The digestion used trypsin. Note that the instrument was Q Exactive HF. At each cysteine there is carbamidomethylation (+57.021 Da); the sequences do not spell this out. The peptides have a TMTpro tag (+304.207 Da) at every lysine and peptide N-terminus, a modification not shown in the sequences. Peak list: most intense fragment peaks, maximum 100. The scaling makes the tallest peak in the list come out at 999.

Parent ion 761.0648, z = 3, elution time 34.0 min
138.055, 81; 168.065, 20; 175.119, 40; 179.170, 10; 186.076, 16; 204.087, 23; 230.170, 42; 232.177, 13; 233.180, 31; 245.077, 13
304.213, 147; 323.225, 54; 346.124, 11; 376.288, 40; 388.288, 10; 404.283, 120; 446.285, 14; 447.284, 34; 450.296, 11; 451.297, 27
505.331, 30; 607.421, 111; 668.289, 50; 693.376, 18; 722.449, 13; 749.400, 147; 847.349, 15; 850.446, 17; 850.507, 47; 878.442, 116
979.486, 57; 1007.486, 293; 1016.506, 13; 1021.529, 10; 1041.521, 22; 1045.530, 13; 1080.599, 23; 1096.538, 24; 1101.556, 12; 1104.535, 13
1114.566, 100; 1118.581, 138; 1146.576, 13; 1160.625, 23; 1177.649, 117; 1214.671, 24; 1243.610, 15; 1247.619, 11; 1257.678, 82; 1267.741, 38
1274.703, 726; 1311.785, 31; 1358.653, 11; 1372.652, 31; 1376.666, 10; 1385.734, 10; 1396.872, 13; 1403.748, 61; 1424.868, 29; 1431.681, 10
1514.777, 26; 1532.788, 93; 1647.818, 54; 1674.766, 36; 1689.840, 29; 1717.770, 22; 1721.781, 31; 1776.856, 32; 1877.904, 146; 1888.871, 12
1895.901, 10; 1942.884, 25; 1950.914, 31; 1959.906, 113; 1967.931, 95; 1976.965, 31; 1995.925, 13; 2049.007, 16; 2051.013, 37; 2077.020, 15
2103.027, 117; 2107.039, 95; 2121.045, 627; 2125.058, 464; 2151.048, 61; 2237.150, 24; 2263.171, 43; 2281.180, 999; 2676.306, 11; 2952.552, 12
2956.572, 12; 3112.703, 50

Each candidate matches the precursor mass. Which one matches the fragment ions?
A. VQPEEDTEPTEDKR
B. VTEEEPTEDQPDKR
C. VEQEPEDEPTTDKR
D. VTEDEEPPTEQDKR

Which one? D, VTEDEEPPTEQDKR.

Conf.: confident, 99%
Labelled peaks:
- 175.119: y1
- 245.077: internal ED
- 304.213: y2^2
- 346.124: internal TED
- 376.288: a1
- 404.283: b1
- 505.331: b2
- 607.421: y2
- 668.289: internal PPTEQD
- 693.376: y9-18^2
- 722.449: y3
- 749.400: b4
- 850.446: a5
- 850.507: y4
- 878.442: b5
- 979.486: a6
- 1007.486: b6
- 1045.530: b13-17^2
- 1080.599: y6
- 1104.535: b7
- 1160.625: y7-17
- 1177.649: y7
- 1257.678: y8-17
- 1274.703: y8
- 1385.734: y9-18
- 1403.748: y9
- 1431.681: b10
- 1514.777: y10-18
- 1532.788: y10
- 1647.818: y11
- 1674.766: b12
- 1776.856: y12
- 1877.904: y13
- 2281.180: prec